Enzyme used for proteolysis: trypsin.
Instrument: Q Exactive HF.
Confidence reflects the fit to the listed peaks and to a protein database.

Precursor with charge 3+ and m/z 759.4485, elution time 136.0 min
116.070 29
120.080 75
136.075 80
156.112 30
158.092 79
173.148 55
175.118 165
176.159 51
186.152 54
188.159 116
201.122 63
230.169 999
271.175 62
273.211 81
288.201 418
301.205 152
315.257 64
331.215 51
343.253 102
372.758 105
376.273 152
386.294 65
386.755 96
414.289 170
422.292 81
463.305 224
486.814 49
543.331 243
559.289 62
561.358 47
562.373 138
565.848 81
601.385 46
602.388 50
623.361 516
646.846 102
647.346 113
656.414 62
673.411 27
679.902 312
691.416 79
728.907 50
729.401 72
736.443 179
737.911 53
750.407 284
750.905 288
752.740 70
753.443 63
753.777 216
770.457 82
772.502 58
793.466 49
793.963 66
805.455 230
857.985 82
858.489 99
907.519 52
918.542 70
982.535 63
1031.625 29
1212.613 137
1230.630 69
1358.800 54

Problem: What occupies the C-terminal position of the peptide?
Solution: K, that is, lysine.

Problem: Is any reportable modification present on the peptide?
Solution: Yes. Mods: a TMT 6/10/11-plex tag on the N-terminus, a TMT 6/10/11-plex tag on K1 and a TMT 6/10/11-plex tag on K15.

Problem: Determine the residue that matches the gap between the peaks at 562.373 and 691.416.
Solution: Here the gap is 129.043, a match for glutamate (E) with its residue mass of 129.043.

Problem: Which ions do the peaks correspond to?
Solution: tag ion 230.169 | y1 376.273 | b3++ 386.755 | y2 463.305 | b5++ 486.814 | y3 562.373 | b7++ 565.848 | b8++ 623.361 | y4-H2O 673.411 | b9++ 679.902 | y4 691.416 | b10++ 736.443 | precursor-H2O+++ 753.443 | precursor-NH3+++ 753.777 | b3 772.502 | b11++ 793.466 | b11++ M+1 793.963 | y5 805.455 | b12++ 857.985 | b12++ M+1 858.489 | b13++ 907.519 | y6 918.542 | y7 1031.625 | b9 1358.800

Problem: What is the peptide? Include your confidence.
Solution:
  (+229.16)-K(+229.16)GQVTGTDLINEVSK(+229.16) 99%

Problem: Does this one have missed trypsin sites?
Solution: Missed sites: 1, after K1.